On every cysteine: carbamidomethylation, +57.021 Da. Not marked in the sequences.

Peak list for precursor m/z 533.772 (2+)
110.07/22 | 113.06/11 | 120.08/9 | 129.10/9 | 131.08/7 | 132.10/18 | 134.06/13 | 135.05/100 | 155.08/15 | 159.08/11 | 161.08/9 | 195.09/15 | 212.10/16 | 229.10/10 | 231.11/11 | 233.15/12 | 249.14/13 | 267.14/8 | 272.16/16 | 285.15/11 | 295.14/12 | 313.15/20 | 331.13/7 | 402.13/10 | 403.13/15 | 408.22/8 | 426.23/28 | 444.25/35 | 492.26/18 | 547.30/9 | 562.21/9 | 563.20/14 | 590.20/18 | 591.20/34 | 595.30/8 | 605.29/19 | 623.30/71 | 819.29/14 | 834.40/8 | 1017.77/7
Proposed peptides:
1) HGPSLMPGGTL - 99%
Mods: none
Molecular formula: C46H75N13O14S
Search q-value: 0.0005
Neutral mass: 1065.529 Da
Specificity: one end was not made by the enzyme
Order not fixed by the main ion series: H1-G2, P3-L5, P7-G9
What each peak is: H immonium at 110.07, y1 at 132.10, b2 at 195.09, internal PGG at 212.10, y2 at 233.15, y3-H2O at 272.16, internal PGGT at 313.15, y5-H2O at 426.23, y5 at 444.25, b5 at 492.26, a6 at 595.30, b6-H2O at 605.29, b6 at 623.30, b9 at 834.40

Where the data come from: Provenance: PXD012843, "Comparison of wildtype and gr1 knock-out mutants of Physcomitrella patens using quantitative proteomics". Sample from Physcomitrium patens. The proteins had been digested by trypsin. Run on Q Exactive, fragmented with HCD.